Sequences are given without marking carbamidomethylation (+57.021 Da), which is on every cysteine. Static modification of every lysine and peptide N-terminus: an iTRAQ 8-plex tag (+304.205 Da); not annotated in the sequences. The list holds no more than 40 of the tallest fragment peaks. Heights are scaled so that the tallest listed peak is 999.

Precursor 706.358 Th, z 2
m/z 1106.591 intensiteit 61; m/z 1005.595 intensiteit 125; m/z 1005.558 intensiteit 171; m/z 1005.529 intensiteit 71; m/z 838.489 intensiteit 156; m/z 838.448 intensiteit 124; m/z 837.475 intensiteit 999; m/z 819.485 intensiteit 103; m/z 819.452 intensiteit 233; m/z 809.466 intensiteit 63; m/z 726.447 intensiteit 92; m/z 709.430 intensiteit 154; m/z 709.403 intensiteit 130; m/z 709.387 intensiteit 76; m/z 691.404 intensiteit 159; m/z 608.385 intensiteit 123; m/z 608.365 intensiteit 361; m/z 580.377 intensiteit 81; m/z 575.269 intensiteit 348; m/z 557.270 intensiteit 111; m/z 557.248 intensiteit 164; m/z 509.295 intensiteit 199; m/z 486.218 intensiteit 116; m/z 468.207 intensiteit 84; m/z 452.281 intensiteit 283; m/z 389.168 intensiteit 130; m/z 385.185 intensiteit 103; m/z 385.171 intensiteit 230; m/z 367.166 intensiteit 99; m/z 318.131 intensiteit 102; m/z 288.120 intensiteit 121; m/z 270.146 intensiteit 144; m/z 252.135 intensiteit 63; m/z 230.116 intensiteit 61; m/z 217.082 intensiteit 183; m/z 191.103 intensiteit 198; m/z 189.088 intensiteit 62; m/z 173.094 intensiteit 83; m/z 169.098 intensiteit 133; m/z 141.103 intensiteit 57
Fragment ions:
141.103 internal-PA-CO
169.098 internal-PA
173.094 y2-H2O
189.088 internal-TD-CO
191.103 y2
217.082 internal-TD
252.135 internal-PAT-H2O
270.146 internal-PAT
288.120 y3-H2O
318.131 internal-TDT
385.171 internal-PATD
389.168 y4-H2O
452.281 b1
486.218 internal-PATDT
509.295 b2
557.248 y6-H2O
575.269 y6
580.377 a3
608.365 b3
691.404 b4-H2O
709.430 b4
819.452 b5-H2O
837.475 b5
1005.558 b7
Best match: FGVTQPATDTA
Confidence: confident, 99%
PTMs: only the fixed ones
Chemical formula: C55[13C]7H98N15[15N]O21
Theoretical neutral mass: 1410.7298 Da
Backbone bonds with an ion: 7 of 10

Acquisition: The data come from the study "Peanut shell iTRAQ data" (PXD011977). The sample was obtained from Arachis hypogaea. Peptides were produced with trypsin as the protease. Instrument = TripleTOF 5600.